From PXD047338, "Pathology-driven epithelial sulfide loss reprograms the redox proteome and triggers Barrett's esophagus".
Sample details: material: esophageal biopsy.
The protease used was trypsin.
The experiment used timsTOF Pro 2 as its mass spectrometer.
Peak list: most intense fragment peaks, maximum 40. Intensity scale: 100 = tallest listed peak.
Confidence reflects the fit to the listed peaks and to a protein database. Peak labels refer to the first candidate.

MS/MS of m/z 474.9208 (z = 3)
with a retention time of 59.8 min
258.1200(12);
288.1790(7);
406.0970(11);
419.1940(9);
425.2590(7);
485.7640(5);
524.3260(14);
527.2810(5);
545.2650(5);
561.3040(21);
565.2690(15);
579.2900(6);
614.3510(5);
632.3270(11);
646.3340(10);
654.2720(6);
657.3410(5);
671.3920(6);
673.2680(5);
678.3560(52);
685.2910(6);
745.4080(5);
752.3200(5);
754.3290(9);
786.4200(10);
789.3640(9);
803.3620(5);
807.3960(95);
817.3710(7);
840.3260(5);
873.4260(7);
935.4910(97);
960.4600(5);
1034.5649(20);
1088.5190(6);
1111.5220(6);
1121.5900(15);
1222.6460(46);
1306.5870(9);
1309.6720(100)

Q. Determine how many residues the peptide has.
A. A total of 12 residues.

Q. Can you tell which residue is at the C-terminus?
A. Arginine, symbol R.

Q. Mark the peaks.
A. y4 = 565.2690, y5 = 678.3560, y6 = 807.3960, y7 = 935.4910, y8 = 1034.5649, y9 = 1121.5900, y9²⁺ = 561.3040, y10 = 1222.6460, y11 = 1309.6720, b7 = 745.4080, y11-H2O²⁺ = 646.3340, b9-NH3²⁺ = 485.7640

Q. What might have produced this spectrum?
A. ISTSVKELENFR
Match confidence: 0.99

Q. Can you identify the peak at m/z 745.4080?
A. The peak at m/z 745.4080 comes from b7, that is, the first 7 residues (ISTSVKE), charge 1+.

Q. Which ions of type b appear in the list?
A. b7.

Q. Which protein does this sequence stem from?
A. ERO1-like protein alpha (ERO1A, Q96HE7), residues 450 to 461.

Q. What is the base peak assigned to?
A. Ion: y11. m/z: 1309.6720. Corresponds to the last 11 residues (STSVKELENFR), charge 1+.